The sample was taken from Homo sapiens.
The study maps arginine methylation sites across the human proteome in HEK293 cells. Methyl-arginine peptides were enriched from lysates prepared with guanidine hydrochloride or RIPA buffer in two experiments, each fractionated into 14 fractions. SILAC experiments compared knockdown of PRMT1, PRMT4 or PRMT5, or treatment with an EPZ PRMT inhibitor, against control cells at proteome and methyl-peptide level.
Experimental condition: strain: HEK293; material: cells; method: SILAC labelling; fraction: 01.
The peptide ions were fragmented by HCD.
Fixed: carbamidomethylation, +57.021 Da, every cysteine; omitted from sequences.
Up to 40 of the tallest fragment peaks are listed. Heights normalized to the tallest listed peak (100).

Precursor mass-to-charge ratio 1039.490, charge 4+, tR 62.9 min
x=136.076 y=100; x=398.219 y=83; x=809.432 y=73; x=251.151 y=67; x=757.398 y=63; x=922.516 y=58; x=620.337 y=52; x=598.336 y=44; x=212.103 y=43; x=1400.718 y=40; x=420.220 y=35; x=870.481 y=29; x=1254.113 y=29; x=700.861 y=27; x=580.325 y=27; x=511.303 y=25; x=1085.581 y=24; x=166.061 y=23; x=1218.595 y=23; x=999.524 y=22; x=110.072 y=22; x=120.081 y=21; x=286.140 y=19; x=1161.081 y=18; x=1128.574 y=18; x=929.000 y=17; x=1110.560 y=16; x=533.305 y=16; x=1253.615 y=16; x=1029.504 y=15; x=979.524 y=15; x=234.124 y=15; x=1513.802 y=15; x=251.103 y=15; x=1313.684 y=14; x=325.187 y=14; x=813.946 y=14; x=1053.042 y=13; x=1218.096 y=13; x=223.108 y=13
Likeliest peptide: HFISPNIYCCGAGTAADTDM(+15.99)TTQLISSNLELHSLSTGR
Est. probability: 90%
Molecular formula: C174H276N50O62S3; Matched intensity: 70%; Organism: Homo sapiens; Measured neutral mass: 4153.931 Da; Order not shown by the fragments: H1-I3, S4-I7, Y8-A15, D17-Q23, S27-L29, S35-R38
Annotated peaks: 420.220 -> y4; 533.305 -> y5; 620.337 -> y6; 757.398 -> y7; 870.481 -> y8; 999.524 -> y9; 1313.684 -> y12; 1400.718 -> y13; 700.861 -> y13++; 1513.802 -> y14; 813.946 -> y15++; 1218.096 -> y22++; 1253.615 -> y23++; 398.219 -> b3; 809.432 -> b7; 234.124 -> b4-H2O++; 212.103 -> int(PN); 251.151 -> int(LH); 325.187 -> int(PNI); 110.072 -> immonium H; 120.081 -> immonium F; 136.076 -> immonium Y; 1218.595 -> y22++ isotope; 1254.113 -> y23++ isotope